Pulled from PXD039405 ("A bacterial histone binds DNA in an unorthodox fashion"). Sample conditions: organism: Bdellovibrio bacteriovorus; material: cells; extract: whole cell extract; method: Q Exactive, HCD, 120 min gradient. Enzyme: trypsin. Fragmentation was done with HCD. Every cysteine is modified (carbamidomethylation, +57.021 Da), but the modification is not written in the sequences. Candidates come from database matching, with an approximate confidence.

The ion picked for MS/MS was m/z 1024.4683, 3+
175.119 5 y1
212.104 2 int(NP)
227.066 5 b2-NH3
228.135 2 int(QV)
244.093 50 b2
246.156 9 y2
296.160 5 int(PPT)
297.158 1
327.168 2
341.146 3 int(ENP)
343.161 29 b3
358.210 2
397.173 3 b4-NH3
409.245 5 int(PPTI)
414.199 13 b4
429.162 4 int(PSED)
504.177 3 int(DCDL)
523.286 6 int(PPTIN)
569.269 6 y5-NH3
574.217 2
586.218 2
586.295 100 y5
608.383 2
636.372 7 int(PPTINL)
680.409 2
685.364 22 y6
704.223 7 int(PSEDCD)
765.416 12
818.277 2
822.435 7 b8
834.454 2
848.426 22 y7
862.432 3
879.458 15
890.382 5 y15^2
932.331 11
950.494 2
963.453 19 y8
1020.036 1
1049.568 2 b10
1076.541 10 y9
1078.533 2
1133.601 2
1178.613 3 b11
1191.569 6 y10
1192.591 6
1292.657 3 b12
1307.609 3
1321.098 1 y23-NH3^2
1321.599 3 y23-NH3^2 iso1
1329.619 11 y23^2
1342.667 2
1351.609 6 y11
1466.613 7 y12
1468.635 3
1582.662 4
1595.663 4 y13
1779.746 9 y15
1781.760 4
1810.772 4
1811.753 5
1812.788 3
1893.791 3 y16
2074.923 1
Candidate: DQVAPPTINLENPSEDCDLDYVPNEAR
Confidence: very high, 99%
Modified residues: only the fixed ones; Chemical formula: C129H199N35O50S; Matched intensity: 81%; Bond coverage: 18 of 26; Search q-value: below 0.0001; Protein match: 3-oxoacyl-[acyl-carrier-protein] synthase 2 (B9G79_09055, A0A1Z3N8A4); Location: 369-395; Measured neutral mass: 3070.383 Da; Order not fixed by the main ion series: D1-Q2, P5-I8, N9-L10, P13-S14, P23-E25